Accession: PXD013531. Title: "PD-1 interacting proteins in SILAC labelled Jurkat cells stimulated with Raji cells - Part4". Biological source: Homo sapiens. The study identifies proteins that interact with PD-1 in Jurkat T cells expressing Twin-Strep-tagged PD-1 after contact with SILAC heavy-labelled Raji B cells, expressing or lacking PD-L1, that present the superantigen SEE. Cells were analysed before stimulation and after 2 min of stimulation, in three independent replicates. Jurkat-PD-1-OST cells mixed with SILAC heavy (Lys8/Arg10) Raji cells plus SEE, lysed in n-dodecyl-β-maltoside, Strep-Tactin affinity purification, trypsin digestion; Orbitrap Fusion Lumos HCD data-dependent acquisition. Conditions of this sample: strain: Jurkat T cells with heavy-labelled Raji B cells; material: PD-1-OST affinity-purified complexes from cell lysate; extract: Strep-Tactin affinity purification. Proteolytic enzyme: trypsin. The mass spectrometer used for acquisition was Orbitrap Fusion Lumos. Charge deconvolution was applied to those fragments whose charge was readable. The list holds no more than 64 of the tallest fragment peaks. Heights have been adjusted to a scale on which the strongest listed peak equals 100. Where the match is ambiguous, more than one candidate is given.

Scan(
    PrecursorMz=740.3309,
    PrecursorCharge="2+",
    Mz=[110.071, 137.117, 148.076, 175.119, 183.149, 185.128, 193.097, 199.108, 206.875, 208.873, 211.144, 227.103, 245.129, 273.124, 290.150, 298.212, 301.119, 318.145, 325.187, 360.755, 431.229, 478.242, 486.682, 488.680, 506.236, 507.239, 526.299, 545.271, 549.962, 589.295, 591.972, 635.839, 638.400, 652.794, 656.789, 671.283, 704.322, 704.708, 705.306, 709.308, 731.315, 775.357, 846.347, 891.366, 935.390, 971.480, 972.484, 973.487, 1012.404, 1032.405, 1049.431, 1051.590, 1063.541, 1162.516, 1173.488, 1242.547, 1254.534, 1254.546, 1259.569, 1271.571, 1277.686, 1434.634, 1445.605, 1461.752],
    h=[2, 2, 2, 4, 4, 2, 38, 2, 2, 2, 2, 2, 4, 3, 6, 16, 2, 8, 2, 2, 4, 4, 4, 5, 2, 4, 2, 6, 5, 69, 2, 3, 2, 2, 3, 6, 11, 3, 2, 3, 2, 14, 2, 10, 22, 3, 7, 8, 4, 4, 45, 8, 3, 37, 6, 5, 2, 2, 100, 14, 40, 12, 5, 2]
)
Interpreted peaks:
ion	m/z
y1	175.12
y5	589.30
y6	704.32
y7	775.36
y8	935.39
y9	1049.43
y10	1162.52
y11	1259.57
b2	318.15
b3	431.23
b4	545.27
b5	705.31
b7	891.37
y9-17	1032.41
y11-17	1242.55
a1	193.10
a2	290.15
int(PL-28)	183.15
int(PT)	199.11
int(PL)	211.14
int(PLN)	325.19
int(PLNC[Carbamidomethyl]AD)	671.28
ID: [Carbamidomethyl]-YPLNC[Carbamidomethyl]ADPTSER (0.85)
Modified residues: carbamidomethylation on the N-terminus and carbamidomethylation on C5; Theoretical neutral mass: 1478.6460 Da; Mass error: +0.8 ppm; Intensity explained: 66%; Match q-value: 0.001; From protein: Tyrosine-protein phosphatase non-receptor type 11 (PTPN11, Q06124); Measured neutral mass: 1478.647 Da